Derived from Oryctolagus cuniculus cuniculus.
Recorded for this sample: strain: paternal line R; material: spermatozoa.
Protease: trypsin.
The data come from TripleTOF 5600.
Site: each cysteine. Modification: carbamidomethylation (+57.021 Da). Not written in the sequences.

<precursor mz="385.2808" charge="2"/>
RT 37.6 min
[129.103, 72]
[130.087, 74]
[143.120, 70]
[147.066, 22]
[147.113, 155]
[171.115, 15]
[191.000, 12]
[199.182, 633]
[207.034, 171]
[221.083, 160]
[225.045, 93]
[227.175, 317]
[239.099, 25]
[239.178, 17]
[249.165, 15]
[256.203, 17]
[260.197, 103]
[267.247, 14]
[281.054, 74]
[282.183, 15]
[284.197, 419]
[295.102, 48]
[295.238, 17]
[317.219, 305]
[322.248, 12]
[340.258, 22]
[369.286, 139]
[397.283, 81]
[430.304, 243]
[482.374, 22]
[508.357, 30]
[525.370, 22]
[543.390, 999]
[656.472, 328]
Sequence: LILLGIK, 0.95
Modifications: none
Chemical formula: C38H72N8O8
Calculated mass: 768.5473 Da
Backbone bonds with an ion: 6 of 6
Neutral mass: 768.547 Da
Stretches of unproven order: none
Explained peaks:
[129.103, 72] <y1-H2O>
[130.087, 74] <y1-NH3>
[143.120, 70] <unassigned>
[147.066, 22] <unassigned>
[147.113, 155] <y1>
[171.115, 15] <int. LG>
[191.000, 12] <unassigned>
[199.182, 633] <a2>
[207.034, 171] <unassigned>
[221.083, 160] <unassigned>
[225.045, 93] <unassigned>
[227.175, 317] <b2>
[239.099, 25] <unassigned>
[239.178, 17] <unassigned>
[249.165, 15] <unassigned>
[256.203, 17] <unassigned>
[260.197, 103] <y2>
[267.247, 14] <unassigned>
[281.054, 74] <unassigned>
[282.183, 15] <unassigned>
[284.197, 419] <int. LLG>
[295.102, 48] <unassigned>
[295.238, 17] <unassigned>
[317.219, 305] <y3>
[322.248, 12] <b3-H2O>
[340.258, 22] <b3>
[369.286, 139] <unassigned>
[397.283, 81] <int. ILLG>
[430.304, 243] <y4>
[482.374, 22] <unassigned>
[508.357, 30] <unassigned>
[525.370, 22] <unassigned>
[543.390, 999] <y5>
[656.472, 328] <y6>